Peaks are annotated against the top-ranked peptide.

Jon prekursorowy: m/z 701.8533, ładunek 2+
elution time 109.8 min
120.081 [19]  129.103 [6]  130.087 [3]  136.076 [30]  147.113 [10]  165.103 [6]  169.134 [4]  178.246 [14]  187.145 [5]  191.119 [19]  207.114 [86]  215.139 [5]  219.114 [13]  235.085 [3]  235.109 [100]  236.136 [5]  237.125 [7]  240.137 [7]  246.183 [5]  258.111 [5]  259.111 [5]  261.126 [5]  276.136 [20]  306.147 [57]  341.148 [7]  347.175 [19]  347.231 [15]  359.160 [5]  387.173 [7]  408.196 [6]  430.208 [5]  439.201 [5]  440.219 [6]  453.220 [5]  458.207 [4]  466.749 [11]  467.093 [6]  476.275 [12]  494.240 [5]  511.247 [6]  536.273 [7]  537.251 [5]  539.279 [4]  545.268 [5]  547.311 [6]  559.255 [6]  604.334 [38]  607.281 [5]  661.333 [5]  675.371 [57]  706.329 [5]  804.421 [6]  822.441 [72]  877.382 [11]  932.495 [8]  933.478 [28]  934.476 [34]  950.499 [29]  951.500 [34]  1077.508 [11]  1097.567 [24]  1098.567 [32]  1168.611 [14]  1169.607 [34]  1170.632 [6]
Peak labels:
147.113 → y1 +K
246.183 → y2 +V
347.231 → y3 +T
476.275 → y4 +E
547.311 → y5 +A
604.334 → y6 +G
675.371 → y7 +A
822.441 → y8 +F
950.499 → y9 +Q
1097.567 → y10 +F
1168.611 → y11 +A
235.109 → b2 +AY
306.147 → b3 +A
453.220 → b4 +F
129.103 → y1-H2O
130.087 → y1-NH3
932.495 → y9-H2O
933.478 → y9-NH3
466.749 → y9-H2O++
207.114 → a2
191.119 → internal AF-CO
219.114 → internal AF
258.111 → internal GAE
276.136 → internal FQ
347.175 → internal AFQ
359.160 → internal GAET
494.240 → internal AFQF
120.081 → immonium F
136.076 → immonium Y
951.500 → y9 isotope
1098.567 → y10 isotope
Proposed peptides:
1. AYAFQFAGAETVK	firm
Modified residues: none | Calculated mass: 1401.6929 Da | Explained intensity: 75% | Backbone bonds with an ion: 11 of 12 | Protein: Acyl-coenzyme A oxidase acox-1.1 (acox-1.1, O62140) | Organism: Caenorhabditis elegans | Neutral mass: 1401.692 Da

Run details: Sample source (organism): Caenorhabditis elegans. enzyme=trypsin. Fragmentation was carried out by HCD, with Orbitrap Fusion Lumos as the instrument.